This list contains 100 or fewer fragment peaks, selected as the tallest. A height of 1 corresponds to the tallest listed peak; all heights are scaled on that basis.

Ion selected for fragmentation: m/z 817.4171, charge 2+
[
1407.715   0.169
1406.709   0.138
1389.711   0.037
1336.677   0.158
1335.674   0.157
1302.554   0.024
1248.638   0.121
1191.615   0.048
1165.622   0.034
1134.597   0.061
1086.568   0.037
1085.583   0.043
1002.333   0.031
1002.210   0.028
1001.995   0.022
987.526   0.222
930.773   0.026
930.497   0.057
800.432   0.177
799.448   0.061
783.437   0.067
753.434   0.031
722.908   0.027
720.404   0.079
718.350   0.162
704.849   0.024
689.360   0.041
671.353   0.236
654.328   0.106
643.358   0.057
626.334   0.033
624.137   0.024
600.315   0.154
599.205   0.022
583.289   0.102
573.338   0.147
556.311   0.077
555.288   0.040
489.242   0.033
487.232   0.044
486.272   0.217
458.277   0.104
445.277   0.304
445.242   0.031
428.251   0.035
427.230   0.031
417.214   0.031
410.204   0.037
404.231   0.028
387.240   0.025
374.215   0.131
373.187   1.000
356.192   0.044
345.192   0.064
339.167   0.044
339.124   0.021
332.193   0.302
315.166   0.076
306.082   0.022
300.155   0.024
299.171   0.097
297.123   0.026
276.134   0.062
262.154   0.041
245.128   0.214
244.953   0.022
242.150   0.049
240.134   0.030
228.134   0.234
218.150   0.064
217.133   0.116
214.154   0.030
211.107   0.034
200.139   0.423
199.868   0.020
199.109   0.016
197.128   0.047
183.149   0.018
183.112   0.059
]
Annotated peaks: y4 at 374.215, y5 at 489.242, y7 at 718.350, y9 at 930.497, y10 at 987.526, y11 at 1134.597, y12 at 1191.615, y13 at 1248.638, y14 at 1335.674, y15 at 1406.709, b2 at 228.134, b3 at 299.171, b2-17 at 211.107, a2 at 200.139, y14 iso1 at 1336.677, y15 iso1 at 1407.715
Peptide: NIASGGFGLVTQDAAGR
Probability correct: 99%
Calculated mass: 1632.8220 Da
Precursor error: -1.4 ppm
Matched intensity: 31%
Bond coverage: 10 of 16
Protein match: Calcineurin-like phosphoesterase domain-containing protein (CT0725, Q8KEG4)
Position in protein: 499-515
Taxon: Chlorobaculum tepidum
Measured neutral mass: 1632.820 Da

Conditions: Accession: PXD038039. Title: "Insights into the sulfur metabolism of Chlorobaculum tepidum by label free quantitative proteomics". Organism(s): Chlorobaculum tepidum TLS. Sample conditions: material: whole cell lysate; time: 40 hours post incubation. Digest: trypsin. How were the ions fragmented? By HCD.